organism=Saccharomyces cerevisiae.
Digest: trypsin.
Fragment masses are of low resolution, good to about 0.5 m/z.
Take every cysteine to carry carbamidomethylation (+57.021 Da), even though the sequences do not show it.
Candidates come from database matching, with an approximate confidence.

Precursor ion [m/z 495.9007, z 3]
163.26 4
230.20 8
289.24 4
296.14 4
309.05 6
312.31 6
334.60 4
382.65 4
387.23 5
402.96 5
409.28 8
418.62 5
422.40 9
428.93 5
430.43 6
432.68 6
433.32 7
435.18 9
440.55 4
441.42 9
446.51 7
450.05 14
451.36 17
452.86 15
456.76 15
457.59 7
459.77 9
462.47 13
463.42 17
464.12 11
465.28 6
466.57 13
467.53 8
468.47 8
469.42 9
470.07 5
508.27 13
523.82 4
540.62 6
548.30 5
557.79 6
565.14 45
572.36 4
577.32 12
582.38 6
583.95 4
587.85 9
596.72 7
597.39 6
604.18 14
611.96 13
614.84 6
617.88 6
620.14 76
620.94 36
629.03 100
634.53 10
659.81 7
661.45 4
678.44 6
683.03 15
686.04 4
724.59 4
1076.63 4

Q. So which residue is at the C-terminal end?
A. R, that is, arginine.

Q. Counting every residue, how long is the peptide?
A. The peptide has 12 residues.

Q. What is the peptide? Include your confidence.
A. TQQIM[+15.9949]NAENQHR (confidence 98%)

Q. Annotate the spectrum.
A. 629.03 y10^2, 620.14 y10-H2O^2 or y10-NH3^2, 565.14 y9^2, 462.47 y11^3, 466.57 b8^2, 508.27 y8^2, 587.85 b10^2, 435.18 y7^2, 230.20 b2, 312.31 y2, 523.82 b9^2

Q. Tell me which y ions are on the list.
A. y2, y7, y8, y9, y10 and y11.